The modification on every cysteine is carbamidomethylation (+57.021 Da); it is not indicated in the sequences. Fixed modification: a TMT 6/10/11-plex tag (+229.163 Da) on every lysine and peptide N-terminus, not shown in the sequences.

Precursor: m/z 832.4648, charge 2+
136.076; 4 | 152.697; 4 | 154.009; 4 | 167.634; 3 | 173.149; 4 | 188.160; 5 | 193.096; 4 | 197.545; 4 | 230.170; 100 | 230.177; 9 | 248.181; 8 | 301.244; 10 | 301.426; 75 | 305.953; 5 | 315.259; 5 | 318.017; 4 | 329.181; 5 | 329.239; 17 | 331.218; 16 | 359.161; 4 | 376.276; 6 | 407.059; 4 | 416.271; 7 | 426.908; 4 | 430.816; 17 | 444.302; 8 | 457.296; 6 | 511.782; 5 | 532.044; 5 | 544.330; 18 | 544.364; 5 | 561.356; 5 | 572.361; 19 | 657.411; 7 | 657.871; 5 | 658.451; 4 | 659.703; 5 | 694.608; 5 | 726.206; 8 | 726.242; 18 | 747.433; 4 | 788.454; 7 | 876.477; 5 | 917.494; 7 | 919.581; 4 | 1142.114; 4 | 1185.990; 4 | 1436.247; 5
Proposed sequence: VSQLMEWANK - very high, 99%
Mods: only the fixed ones
Molecular formula: C69[13C]8H124N16[15N]2O20S
Calculated mass: 1662.9169 Da
Mass error: -1.1 ppm
Bond coverage: 8 of 9
Protein match: Dolichyl-diphosphooligosaccharide--protein glycosyltransferase subunit MAGT1 (Magt1, Q9CQY5)
Residues: 41-50
Taxon: Mus musculus
Observed mass: 1662.915 Da
Peak assignments: 376.276 (y1); 561.356 (y3); 747.433 (y4); 876.477 (y5); 329.239 (b1); 416.271 (b2); 544.330 (b3); 657.411 (b4); 788.454 (b5); 917.494 (b6); 301.244 (a1); 230.170 (cleaved tag)

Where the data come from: Taxon: Mus musculus. Protease for the digest: trypsin. Run on Q Exactive HF, fragmented with HCD.